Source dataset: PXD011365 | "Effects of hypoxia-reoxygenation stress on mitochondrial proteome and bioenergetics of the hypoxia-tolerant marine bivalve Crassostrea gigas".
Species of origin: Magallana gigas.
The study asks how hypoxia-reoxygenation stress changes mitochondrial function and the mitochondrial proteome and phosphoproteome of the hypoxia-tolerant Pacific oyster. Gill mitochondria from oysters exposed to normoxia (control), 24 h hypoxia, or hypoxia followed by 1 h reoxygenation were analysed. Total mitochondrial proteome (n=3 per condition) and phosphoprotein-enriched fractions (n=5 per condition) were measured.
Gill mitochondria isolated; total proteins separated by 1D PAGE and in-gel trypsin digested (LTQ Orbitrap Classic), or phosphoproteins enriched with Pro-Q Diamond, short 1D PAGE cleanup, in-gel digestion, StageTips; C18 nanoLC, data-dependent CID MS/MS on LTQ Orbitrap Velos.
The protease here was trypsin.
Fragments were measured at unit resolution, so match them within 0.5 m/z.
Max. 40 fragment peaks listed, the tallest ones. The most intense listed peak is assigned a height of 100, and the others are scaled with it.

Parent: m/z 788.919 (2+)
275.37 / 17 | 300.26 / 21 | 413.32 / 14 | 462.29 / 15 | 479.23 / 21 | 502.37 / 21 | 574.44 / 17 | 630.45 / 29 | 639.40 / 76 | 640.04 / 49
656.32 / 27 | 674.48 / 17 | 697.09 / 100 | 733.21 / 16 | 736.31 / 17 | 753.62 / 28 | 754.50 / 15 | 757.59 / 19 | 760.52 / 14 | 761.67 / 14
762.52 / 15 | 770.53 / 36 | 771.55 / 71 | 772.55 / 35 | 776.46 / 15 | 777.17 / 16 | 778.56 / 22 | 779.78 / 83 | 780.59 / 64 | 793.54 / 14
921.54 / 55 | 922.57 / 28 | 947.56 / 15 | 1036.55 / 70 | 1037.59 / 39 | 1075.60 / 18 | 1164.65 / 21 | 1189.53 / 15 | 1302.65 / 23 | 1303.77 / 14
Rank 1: AIDLQDKYQNIGAK (prob. 0.99)
PTMs: none
Chemical formula: C69H113N19O23
Calculated monoisotopic mass: 1575.8257 Da
Identified fragments:
275.37 / 17 <y3+> | 300.26 / 21 <b3+> | 413.32 / 14 <b4+> | 462.29 / 15 <n/a> | 479.23 / 21 <n/a> | 502.37 / 21 <y5+> | 574.44 / 17 <n/a> | 630.45 / 29 <y6+> | 639.40 / 76 <y11++ or b6-NH3+> | 640.04 / 49 <n/a>
656.32 / 27 <b6+> | 674.48 / 17 <n/a> | 697.09 / 100 <y12++> | 733.21 / 16 <n/a> | 736.31 / 17 <n/a> | 753.62 / 28 <y13++> | 754.50 / 15 <n/a> | 757.59 / 19 <n/a> | 760.52 / 14 <n/a> | 761.67 / 14 <n/a>
762.52 / 15 <n/a> | 770.53 / 36 <n/a> | 771.55 / 71 <n/a> | 772.55 / 35 <n/a> | 776.46 / 15 <y7-NH3+> | 777.17 / 16 <n/a> | 778.56 / 22 <n/a> | 779.78 / 83 <precursor-H2O++> | 780.59 / 64 <n/a> | 793.54 / 14 <y7+>
921.54 / 55 <y8+> | 922.57 / 28 <y8+ isotope> | 947.56 / 15 <b8+> | 1036.55 / 70 <y9+> | 1037.59 / 39 <y9+ isotope> | 1075.60 / 18 <b9+> | 1164.65 / 21 <y10+> | 1189.53 / 15 <b10+> | 1302.65 / 23 <b11+> | 1303.77 / 14 <b11+ isotope>